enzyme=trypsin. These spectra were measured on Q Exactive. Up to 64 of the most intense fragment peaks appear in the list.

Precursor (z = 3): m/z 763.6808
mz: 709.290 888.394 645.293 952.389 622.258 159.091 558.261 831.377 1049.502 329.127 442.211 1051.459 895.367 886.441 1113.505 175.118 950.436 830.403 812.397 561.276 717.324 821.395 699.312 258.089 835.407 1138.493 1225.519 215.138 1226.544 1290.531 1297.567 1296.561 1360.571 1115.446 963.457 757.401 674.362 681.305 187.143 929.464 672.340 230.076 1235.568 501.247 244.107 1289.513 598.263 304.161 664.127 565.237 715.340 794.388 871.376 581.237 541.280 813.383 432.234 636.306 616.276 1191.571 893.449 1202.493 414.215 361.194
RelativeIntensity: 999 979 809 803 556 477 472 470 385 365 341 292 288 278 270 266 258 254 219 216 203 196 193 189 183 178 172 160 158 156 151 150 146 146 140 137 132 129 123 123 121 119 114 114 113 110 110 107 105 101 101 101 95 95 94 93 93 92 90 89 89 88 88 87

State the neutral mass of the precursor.
The m/z less the proton mass (1.00728), all multiplied by 3, is 2288.021 Da.

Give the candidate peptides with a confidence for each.
LTSSPC[Carbamidomethyl]ALVASSYGWSGNM[Oxidation]ER, 0.99

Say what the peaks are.
709.29 y6, 888.39 y8-CH4SO, 645.29 y6-CH4SO, 952.39 y8, 622.26 y5, 159.09 imm(W), 558.26 y5-CH4SO, 329.13 internal PC[Carbamidomethyl]A, 442.21 internal PC[Carbamidomethyl]AL, 1051.46 y9-CH4SO, 895.37 y7, 175.12 y1, 830.40 b8, 812.40 b8-H2O, 717.32 b7, 699.31 b7-H2O, 1138.49 y10-CH4SO, 1225.52 y11-CH4SO, 215.14 b2, 1297.57 y12-CH4SO isotope, 1296.56 y12-CH4SO, 1115.45 y9, 187.14 a2, 929.46 b9, 1289.51 y11, 304.16 y2, 565.24 y4, 541.28 internal PC[Carbamidomethyl]ALV, 1202.49 y10

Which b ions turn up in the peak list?
b2, b7, b8 and b9.